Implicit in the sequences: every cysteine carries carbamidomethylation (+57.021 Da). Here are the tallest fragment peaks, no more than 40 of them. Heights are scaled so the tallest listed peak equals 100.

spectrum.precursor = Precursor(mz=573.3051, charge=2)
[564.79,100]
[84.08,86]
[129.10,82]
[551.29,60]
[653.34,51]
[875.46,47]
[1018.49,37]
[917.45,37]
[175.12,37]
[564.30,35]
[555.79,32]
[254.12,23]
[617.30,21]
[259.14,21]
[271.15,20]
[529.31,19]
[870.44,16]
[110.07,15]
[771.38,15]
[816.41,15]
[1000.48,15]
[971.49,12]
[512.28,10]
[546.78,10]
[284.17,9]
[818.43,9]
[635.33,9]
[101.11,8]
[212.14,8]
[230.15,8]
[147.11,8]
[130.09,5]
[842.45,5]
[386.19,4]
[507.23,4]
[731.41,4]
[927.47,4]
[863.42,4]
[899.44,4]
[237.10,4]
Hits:
  NRGSTTPGVTR	almost certain
Mods: none
Molecular formula: C45H80N18O17
Calculated monoisotopic mass: 1144.5949 Da
Precursor error: +0.7 ppm
Matched intensity: 43%
Cleavages seen: 7 of 10
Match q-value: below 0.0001
Protein's organism: Drosophila melanogaster
Ion assignments: y1 175.12, b2-NH3 254.12, y2-NH3 259.14, b2 271.15, b8²⁺ 386.19, y5-NH3 512.28, y5 529.31, p-H2O²⁺ 564.30, p-NH3²⁺ 564.79, b6 617.30, y7 731.41, b8 771.38, y8 818.43, a9 842.45, b9 870.44, y9 875.46, b10 971.49
Likely interfering peptide: KTTYPNASHK (2+), giving y1 147.11, b2 230.15, y2 284.17, y6 653.34, y7 816.41, b8 863.42, y8 917.45, b9 1000.48, y9 1018.49

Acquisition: This one is from Drosophila melanogaster. Experimental condition: material: whole larvae lysate; extract: anti-Myc immunoprecipitation. The protease here was trypsin. The measurements were made on Q Exactive.